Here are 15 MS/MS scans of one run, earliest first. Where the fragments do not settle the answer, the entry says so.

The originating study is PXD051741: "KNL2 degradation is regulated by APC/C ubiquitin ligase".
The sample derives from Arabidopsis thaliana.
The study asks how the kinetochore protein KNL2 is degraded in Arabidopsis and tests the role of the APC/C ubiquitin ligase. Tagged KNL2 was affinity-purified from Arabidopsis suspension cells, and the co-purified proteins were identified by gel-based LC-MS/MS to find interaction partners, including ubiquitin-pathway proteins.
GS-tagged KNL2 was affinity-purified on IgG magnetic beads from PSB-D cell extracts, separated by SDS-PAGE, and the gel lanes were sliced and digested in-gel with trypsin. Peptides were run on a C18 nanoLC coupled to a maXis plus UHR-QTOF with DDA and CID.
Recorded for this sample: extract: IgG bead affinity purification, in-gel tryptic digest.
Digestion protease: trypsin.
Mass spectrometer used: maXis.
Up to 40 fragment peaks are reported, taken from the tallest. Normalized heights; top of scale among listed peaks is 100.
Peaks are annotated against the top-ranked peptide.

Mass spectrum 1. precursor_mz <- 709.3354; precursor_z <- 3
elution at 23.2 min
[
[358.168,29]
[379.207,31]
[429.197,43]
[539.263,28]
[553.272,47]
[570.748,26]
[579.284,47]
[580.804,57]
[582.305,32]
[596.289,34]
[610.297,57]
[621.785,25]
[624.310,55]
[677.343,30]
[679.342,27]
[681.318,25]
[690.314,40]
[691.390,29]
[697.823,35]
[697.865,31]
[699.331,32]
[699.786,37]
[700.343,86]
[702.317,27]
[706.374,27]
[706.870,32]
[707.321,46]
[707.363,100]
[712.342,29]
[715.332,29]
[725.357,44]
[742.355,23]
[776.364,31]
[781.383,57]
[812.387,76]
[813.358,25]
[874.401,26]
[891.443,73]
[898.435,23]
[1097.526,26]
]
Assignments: y3 +GFR 379.207, y5 +SS 553.272, y6 +A 624.310, y7 +T 725.357, y8 +S 812.387, y15^2 715.332, b19^2 874.401, b7-18 679.342
Suggested sequence: DKPAPSTPTGTSSSSTASSGFR, strong, 90%

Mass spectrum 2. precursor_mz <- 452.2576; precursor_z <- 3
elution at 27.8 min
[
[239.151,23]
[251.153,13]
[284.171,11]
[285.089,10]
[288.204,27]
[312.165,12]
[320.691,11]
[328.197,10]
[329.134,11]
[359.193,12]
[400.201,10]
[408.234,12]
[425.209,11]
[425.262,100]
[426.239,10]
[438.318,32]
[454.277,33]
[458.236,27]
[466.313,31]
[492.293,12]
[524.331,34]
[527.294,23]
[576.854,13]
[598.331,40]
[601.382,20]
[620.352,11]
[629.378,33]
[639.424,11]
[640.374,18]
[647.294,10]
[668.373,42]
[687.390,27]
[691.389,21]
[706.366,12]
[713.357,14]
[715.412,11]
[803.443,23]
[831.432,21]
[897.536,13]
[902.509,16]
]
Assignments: y2 +LR 288.204, y3 +H 425.262, y4 +V 524.331, y5 +Y 687.390, y7 +PL 897.536, y9^2 +VR 576.854, b4 458.236, b6 +PL 668.373, b7 +Y 831.432, y3-17 408.234, a6 640.374, a7 803.443, YVH internal 400.201, VRPL internal 466.313
Suggested sequence: SDVRPLYVHLR, very strong, 99%

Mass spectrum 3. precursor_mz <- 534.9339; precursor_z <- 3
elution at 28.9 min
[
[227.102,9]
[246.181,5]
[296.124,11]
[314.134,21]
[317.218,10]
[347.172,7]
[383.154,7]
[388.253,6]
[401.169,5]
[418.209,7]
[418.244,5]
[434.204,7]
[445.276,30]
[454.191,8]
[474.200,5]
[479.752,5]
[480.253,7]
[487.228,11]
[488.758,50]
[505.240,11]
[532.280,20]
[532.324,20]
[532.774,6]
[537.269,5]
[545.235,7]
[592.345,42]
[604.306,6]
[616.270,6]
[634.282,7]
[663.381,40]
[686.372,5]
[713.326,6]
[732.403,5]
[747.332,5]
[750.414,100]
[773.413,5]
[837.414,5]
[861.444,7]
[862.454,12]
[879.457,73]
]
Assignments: y2 +VK 246.181, y6 686.372
Suggested sequence: DTLQSEKDPEDVVK, weak, 60%

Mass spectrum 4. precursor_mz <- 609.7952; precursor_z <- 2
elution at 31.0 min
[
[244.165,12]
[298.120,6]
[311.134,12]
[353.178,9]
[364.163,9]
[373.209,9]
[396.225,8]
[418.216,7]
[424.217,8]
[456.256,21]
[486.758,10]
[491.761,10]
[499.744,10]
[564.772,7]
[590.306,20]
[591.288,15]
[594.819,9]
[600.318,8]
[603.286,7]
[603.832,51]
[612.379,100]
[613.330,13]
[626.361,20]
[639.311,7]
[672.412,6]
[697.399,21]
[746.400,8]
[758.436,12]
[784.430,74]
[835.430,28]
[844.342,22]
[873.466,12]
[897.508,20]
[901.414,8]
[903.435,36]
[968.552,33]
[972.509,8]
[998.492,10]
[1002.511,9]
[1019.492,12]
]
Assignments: y2 +PK 244.165, y7 758.436, y8 +D 873.466, y9 +E 1002.511, b8-18 844.342
Suggested sequence: ESEDSSNLIPK, strong, 90%

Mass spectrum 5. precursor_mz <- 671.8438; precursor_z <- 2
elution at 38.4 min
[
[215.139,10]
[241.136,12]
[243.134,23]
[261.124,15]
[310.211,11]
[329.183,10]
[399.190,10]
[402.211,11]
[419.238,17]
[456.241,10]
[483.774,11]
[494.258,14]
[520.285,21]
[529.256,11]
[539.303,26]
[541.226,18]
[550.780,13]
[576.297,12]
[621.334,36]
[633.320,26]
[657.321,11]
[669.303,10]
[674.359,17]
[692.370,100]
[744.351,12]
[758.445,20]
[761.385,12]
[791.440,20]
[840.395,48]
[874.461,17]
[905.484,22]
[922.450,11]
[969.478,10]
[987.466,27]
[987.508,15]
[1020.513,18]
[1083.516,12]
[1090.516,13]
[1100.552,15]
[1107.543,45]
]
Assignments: y4 539.303, y7 +GED 840.395, y8 +F 987.466, y9 +L 1100.552, y9^2 550.780, b2 +LE 243.134, y9-17 1083.516, a2 215.139
Suggested sequence: LELFGEDHNIR, strong, 90%

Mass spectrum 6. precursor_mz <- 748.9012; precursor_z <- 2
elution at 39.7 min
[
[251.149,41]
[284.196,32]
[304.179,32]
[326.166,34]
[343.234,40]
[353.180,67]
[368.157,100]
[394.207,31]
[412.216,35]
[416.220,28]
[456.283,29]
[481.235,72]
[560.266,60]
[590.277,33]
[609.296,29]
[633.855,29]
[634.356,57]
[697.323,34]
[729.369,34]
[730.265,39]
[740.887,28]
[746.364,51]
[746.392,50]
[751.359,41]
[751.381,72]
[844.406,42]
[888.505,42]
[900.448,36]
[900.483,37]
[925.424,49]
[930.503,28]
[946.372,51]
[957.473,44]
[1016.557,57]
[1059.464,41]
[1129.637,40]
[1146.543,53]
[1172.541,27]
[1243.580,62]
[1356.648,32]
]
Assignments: y8 888.505, y9 +Q 1016.557, y10 +I 1129.637, y11^2 +H 633.855, b3 +TEH 368.157, b4 +I 481.235, b5 +Q 609.296
Suggested sequence: TEHIQSGLEELIK, strong, 90%

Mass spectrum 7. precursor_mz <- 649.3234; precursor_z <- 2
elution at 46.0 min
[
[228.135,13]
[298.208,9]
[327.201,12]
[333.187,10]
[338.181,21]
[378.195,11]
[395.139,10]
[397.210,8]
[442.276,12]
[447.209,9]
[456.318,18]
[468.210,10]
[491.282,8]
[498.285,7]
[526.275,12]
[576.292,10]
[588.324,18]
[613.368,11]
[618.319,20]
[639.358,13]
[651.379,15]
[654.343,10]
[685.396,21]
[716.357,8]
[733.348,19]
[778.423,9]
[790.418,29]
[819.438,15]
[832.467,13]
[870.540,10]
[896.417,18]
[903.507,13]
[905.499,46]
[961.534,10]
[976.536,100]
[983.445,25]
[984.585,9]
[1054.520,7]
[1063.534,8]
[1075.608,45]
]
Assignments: y7 790.418, y8 +L 903.507, y9 +C(+57.02) 1063.534, b3 +AYC(+57.02) 395.139
Suggested sequence: AYC(+57.02)LGFLSNPR, strong, 90%

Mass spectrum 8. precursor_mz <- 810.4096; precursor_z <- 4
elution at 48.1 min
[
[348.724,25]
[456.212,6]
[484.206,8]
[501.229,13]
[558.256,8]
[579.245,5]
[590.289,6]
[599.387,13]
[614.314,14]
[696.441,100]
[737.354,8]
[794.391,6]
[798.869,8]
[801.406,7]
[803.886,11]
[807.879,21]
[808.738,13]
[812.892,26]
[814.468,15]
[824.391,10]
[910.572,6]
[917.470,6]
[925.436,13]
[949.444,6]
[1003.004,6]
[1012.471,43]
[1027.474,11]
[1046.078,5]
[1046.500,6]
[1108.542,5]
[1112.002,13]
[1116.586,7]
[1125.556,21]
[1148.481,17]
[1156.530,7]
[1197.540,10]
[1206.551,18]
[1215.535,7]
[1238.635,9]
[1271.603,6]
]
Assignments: y5 599.387, y6 +P 696.441, y6^2 348.724, y8 +TL 910.572, y20^2 1046.078, b11 1148.481, b20^2 1027.474, b24-18^2 1206.551
Suggested sequence: AEHFVTSSSSDPSISVHDGLSTSTLPPTILR, weak, 60%

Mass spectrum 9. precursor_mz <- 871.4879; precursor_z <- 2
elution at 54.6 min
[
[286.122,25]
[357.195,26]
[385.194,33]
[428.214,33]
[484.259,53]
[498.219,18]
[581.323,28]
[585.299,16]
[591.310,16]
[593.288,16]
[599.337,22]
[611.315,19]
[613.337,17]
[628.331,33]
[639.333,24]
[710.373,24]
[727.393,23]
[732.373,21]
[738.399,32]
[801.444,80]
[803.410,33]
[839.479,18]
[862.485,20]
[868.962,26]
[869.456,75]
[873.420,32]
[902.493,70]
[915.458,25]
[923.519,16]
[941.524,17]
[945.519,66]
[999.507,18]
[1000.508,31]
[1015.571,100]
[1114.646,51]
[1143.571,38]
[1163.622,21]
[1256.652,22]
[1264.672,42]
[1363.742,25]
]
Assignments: y6 591.310, y8 +PI 801.444, y9 +T 902.493, y10 +I 1015.571, y11 +V 1114.646, b4 428.214, b6 +SL 628.331, b7 +V 727.393, b9 +IT 941.524, b5-17 498.219, b7-17 710.373, b9-18 923.519, parent-18^2 862.485
Suggested sequence: QGLESLVITPISQASAK, strong, 90%

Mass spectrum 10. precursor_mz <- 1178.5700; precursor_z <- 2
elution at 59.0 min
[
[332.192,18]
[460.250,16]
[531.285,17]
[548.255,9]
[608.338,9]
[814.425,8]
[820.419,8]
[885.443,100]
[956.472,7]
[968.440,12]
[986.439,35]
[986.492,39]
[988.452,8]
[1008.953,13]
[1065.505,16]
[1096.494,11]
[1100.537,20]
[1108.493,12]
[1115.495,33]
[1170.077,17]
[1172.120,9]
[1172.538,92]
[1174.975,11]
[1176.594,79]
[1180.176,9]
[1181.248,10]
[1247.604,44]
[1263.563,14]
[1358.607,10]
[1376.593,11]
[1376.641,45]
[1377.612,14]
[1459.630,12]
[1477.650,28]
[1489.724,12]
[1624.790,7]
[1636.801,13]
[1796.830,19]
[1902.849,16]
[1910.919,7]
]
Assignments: y5 608.338, y18 1910.919, b8 814.425, y17-17 1796.830, parent-17^2 1170.077
Suggested sequence: C(+57.02)LTAPSAIEGEC(+57.02)GFLAANLYAK, weak, 60%

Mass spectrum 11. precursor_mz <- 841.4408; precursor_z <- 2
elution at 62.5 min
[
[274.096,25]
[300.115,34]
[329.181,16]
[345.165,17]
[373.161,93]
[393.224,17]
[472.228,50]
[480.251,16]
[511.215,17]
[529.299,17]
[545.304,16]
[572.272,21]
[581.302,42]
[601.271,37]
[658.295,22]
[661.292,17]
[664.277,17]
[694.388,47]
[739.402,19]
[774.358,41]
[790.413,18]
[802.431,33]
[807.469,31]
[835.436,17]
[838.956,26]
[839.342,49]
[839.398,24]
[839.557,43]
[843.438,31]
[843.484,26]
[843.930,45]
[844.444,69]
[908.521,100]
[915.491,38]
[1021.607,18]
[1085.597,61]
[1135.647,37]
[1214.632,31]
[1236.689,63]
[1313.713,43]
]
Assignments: y3 +FAR 393.224, y4 +S 480.251, y5 +T 581.302, y6 +L 694.388, y7 +L 807.469, y8 +T 908.521, y9 +L 1021.607, y10 +N 1135.647, y11 +T 1236.689, b6 661.292, b7 +L 774.358, b3-18 300.115, TNL internal 329.181
Suggested sequence: DTTQTNLTLLTSFAR, very strong, 99%

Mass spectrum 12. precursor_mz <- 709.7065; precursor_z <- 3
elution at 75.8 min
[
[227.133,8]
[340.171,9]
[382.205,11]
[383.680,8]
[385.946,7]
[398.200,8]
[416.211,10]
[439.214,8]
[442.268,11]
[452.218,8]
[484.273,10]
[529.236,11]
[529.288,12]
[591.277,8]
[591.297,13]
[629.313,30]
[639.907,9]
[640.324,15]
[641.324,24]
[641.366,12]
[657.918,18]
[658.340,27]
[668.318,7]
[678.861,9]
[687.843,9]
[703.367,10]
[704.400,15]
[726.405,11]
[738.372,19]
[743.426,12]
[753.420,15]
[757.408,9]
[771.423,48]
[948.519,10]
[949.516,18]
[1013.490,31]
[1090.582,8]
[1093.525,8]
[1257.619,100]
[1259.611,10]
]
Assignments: y5 591.297, y6 +F 738.372, y8 +FQ 1013.490, y10 +PF 1257.619, y10^2 629.313, b6 658.340, b7 +L 771.423, b6-18 640.324, b7-18 753.420, a7 743.426, SLSQ internal 416.211, LSQL internal 442.268
Suggested sequence: IESLSQLVPFFQFSEVEK, strong, 90%

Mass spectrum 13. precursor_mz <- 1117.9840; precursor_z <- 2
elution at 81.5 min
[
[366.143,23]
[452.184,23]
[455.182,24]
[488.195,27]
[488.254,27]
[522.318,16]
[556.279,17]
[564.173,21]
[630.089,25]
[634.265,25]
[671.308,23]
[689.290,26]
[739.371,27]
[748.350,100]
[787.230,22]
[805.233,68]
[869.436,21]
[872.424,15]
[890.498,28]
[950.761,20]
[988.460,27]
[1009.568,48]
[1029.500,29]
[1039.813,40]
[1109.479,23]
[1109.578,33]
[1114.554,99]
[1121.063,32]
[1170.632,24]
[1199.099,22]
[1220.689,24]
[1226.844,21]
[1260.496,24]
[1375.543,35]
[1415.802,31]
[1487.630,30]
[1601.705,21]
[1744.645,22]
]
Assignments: y4 556.279, y5 +D 671.308, y12 1487.630, b5 488.195, b7 +FL 748.350, parent-17^2 1109.479
Suggested sequence: (+42.01)-ASTADFLLDDQTDEDFFDK, weak, 60%

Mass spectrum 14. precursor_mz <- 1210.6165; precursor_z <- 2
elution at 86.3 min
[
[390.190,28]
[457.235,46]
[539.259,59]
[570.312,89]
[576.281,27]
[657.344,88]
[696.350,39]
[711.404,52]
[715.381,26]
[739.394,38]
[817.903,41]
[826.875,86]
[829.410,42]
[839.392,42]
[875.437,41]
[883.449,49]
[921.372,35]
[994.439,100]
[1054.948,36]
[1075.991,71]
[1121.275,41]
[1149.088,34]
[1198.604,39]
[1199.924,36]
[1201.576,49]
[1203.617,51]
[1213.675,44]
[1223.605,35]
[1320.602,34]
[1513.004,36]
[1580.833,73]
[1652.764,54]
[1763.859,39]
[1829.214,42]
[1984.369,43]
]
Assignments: y7 839.392, y11^2 576.281, y17 1763.859, b4 457.235, b5 +I 570.312, b6 +S 657.344, b11 1198.604
Suggested sequence: DLLDISPTLTEAAGAIVDDSFTR, strong, 90%

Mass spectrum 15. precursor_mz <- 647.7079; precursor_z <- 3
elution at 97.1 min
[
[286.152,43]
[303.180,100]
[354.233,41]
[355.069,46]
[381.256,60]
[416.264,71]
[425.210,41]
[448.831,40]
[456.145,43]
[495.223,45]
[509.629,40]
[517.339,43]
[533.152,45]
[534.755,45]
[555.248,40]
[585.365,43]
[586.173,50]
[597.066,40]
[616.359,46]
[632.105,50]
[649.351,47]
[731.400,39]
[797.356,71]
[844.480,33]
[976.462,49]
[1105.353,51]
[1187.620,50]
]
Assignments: y3 +GAR 303.180, y4 +L 416.264, y7 +DSL 731.400, y8 +I 844.480, y11 +VDE 1187.620, b4 381.256, y3-17 286.152
Suggested sequence: LAPVIIFVDEIDSLLGAR, strong, 90%